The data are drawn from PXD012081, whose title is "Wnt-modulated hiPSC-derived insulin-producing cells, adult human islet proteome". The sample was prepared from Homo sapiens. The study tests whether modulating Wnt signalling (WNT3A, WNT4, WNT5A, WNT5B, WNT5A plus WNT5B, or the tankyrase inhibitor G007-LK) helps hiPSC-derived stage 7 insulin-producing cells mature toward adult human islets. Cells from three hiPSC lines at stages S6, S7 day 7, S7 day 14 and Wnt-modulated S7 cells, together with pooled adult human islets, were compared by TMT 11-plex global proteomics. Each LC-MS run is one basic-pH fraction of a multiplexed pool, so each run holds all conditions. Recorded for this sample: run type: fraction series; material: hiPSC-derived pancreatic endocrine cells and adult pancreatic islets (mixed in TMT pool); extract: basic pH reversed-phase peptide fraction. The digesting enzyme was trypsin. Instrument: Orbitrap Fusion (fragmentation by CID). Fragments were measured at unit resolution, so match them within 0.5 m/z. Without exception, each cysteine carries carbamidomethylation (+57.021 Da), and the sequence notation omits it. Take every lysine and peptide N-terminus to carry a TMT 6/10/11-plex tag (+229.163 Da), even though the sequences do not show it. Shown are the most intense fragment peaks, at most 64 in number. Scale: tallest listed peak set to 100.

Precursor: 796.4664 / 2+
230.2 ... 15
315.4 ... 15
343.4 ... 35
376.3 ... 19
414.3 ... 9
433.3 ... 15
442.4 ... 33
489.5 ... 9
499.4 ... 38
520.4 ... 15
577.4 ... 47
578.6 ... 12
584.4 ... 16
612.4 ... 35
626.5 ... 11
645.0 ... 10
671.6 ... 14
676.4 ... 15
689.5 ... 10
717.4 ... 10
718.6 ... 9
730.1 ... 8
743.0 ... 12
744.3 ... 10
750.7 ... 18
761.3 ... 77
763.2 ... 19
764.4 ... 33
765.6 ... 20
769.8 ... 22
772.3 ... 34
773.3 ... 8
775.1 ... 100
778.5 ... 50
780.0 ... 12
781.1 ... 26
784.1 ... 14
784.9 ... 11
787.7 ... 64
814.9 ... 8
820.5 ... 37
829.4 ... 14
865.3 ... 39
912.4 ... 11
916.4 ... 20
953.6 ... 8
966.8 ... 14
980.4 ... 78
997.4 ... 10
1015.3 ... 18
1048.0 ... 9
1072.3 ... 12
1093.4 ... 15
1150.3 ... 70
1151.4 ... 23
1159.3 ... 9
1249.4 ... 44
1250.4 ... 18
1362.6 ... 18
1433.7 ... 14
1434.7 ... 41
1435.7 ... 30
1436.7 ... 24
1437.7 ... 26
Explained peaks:
376.3	y1 +K
433.3	y2 +G
520.4	y3 +S
577.4	y4 +G
676.4	y5 +V
763.2	y6 +S
820.5	y7 +G
980.4	y8 +C
1093.4	y9 +I
1150.3	y10 +G
1249.4	y11 +V
343.4	b1 +L
442.4	b2 +V
499.4	b3 +G
612.4	b4 +I
772.3	b5 +C
829.4	b6 +G
916.4	b7 +S
997.4	b8-H2O
315.4	a1
414.3	a2
584.4	a4
787.7	p-H2O^2
773.3	b5 13C
1151.4	y10 13C
1250.4	y11 13C
Assignment: LVGICGSVGSGK (confident, 99%)
Mods: only the fixed ones
Elemental formula: C63[13C]8H124N16[15N]2O20S
Monoisotopic mass: 1590.9169 Da
Precursor mass error: +0.8 ppm
Intensity explained: 48%
Bonds covered: 11 of 11
Source protein: ATP-binding cassette sub-family C member 5 (ABCC5, O15440)
Protein positions: 590-601
Protein's organism: Homo sapiens
Residues the ladder does not order: none